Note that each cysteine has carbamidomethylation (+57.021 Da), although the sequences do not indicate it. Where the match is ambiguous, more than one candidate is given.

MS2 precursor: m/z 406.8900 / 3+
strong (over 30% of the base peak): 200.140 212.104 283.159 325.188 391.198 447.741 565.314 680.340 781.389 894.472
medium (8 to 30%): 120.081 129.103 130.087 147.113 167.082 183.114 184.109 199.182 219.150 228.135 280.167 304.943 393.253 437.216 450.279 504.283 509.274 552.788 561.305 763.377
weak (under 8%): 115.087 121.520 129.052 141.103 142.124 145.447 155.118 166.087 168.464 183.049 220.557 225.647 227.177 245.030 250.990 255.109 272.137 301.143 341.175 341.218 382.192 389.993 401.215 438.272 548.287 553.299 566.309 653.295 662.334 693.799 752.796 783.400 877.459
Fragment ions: immonium F 120.081; y1-18 129.103; y1-17 130.087; y1 147.113; a2 184.109; IL-28 internal 199.182; NI-28 internal 200.140; b2 212.104; y3^2 225.647; IL internal 227.177; NI internal 228.135; DR internal 272.137; y4^2 283.159; b3 325.188; NIL internal 341.218; y6-18^2 382.192; y6^2 391.198; precursor-17^3 401.215; b4 438.272; y7^2 447.741; y8^2 504.283; y4-17 548.287; y9-17^2 552.788; y9^2 561.305; y4 565.314; y5-18 662.334; y5 680.340; y6-18 763.377; y6 781.389; y7 894.472
Putative peptide: PNILTDDRFK - secure
Chemical formula: C54H87N15O17 | Monoisotopic mass: 1217.6404 Da | Precursor error: +6.3 ppm | Bonds covered: 8 of 9 | Protein: Nucleolar protein 10 (NOL10, Q9BSC4) | Position in protein: 477-486 | Organism: Homo sapiens | Neutral mass: 1217.648 Da | Order taken from the database: R8-F9

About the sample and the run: Origin (species): Homo sapiens. The peptide ions were fragmented by HCD.